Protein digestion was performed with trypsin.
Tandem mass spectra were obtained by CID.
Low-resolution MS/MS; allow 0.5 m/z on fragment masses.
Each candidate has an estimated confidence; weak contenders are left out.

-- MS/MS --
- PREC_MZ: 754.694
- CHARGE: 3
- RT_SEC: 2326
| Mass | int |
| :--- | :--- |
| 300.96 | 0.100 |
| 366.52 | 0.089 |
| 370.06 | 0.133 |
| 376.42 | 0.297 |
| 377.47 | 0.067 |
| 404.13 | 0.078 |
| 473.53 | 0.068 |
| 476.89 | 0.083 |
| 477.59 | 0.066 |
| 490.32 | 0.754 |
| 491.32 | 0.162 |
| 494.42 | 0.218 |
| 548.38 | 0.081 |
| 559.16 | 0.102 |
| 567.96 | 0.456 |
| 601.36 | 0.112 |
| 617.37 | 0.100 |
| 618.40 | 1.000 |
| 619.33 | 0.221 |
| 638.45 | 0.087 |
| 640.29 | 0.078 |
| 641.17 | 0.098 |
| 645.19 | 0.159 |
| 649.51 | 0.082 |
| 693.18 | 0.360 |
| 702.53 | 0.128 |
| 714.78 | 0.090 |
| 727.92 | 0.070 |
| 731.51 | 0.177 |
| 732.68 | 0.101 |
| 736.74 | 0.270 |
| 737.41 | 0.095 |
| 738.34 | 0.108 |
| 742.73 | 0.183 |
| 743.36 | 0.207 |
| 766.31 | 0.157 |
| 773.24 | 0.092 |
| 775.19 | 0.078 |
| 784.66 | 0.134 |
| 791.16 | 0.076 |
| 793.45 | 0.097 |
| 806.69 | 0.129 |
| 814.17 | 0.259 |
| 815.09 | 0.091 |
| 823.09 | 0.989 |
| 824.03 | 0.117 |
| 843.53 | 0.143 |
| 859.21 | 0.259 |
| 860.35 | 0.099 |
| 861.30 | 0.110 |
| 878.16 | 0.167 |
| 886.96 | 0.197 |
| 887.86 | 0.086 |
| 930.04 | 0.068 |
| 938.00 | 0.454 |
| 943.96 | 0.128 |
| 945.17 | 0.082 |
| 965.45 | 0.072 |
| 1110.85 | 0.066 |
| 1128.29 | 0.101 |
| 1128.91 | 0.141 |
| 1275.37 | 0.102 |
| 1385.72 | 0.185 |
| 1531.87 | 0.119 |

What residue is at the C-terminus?
Lysine (K).

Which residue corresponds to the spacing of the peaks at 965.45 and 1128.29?
The residue matching the gap of 162.84 is tyrosine (Y), residue mass 163.06.

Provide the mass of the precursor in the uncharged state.
(m/z − 1.00728) × 3 = 2261.060 Da.

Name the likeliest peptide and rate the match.
NSSVC(+57.02)ENSSYFQQLQNK(+229.16), 0.99

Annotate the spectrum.
y(1) at 376.42, y(2) at 490.32, y(3) at 618.40, y(4) at 731.51, y(4)^2+ at 366.52, y(6)^2+ at 494.42, y(7)^2+ at 567.96, y(8)^2+ at 649.51, y(9)^2+ at 693.18, y(10)^2+ at 736.74, y(11)^2+ at 793.45, y(13)^2+ at 938.00, b(5) at 548.38, b(7) at 791.16, b(9) at 965.45, b(10) at 1128.29, b(11) at 1275.37, b(11)^2+ at 638.45, b(12)^2+ at 702.53, b(13)^2+ at 766.31, b(14)^2+ at 823.09, b(15)^2+ at 886.96, b(16)^2+ at 943.96, y(3)-17 at 601.36, y(8)-18^2+ at 640.29, y(11)-18^2+ at 784.66, b(7)-18 at 773.24, b(8) or b(15)-18^2+ at 878.16, y(1) isotope at 377.47, y(2) isotope at 491.32, y(3) isotope at 619.33, y(4) isotope at 732.68

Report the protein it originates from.
7-methylguanosine phosphate-specific 5'-nucleotidase (Nt5c3b, Q3UFY7, Mus musculus), residues 206 to 222.

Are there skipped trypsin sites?
None were missed.

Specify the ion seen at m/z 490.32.
m/z 490.32: y(2), the last 2 residues (NK), charge 1+.